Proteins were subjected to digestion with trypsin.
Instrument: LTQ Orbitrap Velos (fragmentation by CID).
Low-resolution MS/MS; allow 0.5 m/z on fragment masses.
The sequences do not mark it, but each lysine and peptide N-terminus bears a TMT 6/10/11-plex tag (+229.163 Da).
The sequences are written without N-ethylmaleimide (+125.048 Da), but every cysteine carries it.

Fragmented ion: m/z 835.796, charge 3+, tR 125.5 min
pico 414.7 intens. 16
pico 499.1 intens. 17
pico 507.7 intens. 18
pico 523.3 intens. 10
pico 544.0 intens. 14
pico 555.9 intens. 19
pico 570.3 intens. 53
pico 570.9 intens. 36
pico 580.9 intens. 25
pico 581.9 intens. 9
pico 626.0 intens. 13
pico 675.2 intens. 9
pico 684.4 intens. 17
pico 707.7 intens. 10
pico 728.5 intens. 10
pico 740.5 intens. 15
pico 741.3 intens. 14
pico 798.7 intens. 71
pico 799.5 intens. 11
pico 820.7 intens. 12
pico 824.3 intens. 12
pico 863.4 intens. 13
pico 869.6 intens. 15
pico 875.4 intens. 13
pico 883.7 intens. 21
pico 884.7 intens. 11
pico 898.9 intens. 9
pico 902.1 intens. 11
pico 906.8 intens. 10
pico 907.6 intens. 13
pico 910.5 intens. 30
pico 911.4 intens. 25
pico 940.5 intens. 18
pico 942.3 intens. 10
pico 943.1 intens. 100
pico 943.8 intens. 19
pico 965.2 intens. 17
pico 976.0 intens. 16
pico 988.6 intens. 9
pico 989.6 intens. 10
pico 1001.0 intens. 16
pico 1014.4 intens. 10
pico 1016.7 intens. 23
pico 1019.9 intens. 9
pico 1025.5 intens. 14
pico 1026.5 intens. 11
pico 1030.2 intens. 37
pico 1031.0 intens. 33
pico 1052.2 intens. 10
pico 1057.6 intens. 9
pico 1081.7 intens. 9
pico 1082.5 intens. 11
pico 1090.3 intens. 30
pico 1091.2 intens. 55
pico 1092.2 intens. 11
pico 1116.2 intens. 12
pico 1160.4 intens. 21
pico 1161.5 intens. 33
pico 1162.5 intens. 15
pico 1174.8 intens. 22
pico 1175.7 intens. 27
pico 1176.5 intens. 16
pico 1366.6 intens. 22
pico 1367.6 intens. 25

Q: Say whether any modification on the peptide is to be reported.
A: Nope.

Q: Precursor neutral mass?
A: 2504.366 Da, where the mass equals 3 times (m/z − 1.00728).

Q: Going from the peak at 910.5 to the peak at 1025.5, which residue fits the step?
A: The residue mass of aspartate (D) is 115.0, which matches the gap of 115.0.

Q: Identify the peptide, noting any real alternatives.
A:
* LKQPVDCLDGLYALMSR (confident)

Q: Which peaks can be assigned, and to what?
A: 740.5 y(6), 910.5 y(8) +GL, 1025.5 y(9) +D, 1366.6 y(11) +CL, 1082.5 y(16)^2, 414.7 b(3)^2 +LKQ, 1367.6 b(7), 798.7 b(9)^2 +LD, 883.7 b(11)^2 +GL, 965.2 b(12)^2 +Y, 1001.0 b(13)^2 +A, 907.6 b(4)-18, 570.3 y(10)^2 or b(6)^2, 1026.5 y(9)+i